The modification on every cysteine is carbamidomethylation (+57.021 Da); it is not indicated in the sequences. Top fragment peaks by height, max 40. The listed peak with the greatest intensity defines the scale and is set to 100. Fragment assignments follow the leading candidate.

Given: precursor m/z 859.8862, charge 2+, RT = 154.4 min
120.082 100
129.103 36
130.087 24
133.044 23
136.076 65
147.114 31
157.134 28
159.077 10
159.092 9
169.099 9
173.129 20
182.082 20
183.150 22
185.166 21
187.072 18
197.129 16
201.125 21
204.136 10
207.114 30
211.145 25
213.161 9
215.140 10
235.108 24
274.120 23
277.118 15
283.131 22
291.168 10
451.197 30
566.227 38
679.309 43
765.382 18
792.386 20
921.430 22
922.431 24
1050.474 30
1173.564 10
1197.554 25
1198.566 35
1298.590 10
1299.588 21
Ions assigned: {"120.082": "immonium F", "129.103": "y1-H2O", "130.087": "y1-NH3", "133.044": "immonium C(cam)", "147.114": "y1", "159.077": "int. GE-CO", "187.072": "int. GE", "204.136": "y2", "207.114": "a2", "235.108": "b2", "274.120": "b3-H2O", "277.118": "int. FE", "291.168": "y3", "451.197": "y4", "566.227": "y5", "679.309": "y6", "792.386": "y7", "921.430": "y8", "922.431": "y8 iso1", "1050.474": "y9", "1197.554": "y10", "1198.566": "y10 iso1", "1298.590": "y11"}
Peptide: FSGETFEEIIDCSGK
Assignment confidence: 0.99
PTMs: only the fixed ones; Molecular formula: C74H111N17O28S; Theoretical neutral mass: 1717.7505 Da; Mass error: +4.3 ppm; Protein match: Probable imidazolonepropionase (AMDHD1, Q96NU7); Species: Homo sapiens; Neutral mass: 1717.758 Da

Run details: The sample originates from Homo sapiens. Sample details: method: Q Exactive, LC-MS/MS. Fragmentation used: HCD.